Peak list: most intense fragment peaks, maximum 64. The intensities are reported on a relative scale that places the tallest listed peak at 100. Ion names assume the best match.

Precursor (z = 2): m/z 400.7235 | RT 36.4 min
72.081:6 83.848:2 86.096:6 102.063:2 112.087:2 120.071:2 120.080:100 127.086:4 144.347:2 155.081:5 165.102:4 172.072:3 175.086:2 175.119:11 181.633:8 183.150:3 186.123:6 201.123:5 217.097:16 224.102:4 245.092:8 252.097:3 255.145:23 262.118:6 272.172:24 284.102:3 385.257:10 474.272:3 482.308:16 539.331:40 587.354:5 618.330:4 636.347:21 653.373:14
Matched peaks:
- y1, 175.119
- y2, 272.172
- y3, 385.257
- y4, 482.308
- y5, 539.331
- y6, 653.373
- b2, 262.118
- y2-NH3, 255.145
- y6-NH3, 636.347
- b2-NH3, 245.092
- internal-GP-CO, 127.086
- internal-GP, 155.081
- internal-NG, 172.072
- Imm-L/I, 86.096
- Imm-R-NH3, 112.087
- Imm-F, 120.080
Match: FNGPLPR, 0.85; FNGPIPR, 0.10
Modified residues: none
Elemental formula: C37H57N11O9
Calculated mass: 799.4341 Da
Error: -2.0 ppm
Bonds covered: 6 of 6
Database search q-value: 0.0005
Order not fixed by the main ion series: none

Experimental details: Taxonomy: Arabidopsis thaliana. Sample details: genotype: DCS3 overexpression (HA tag); treatment: immunoprecipitation bait DCS3 (HA tag). Protease: trypsin. Mass spectrometer: Orbitrap Fusion. Fragmentation method: HCD.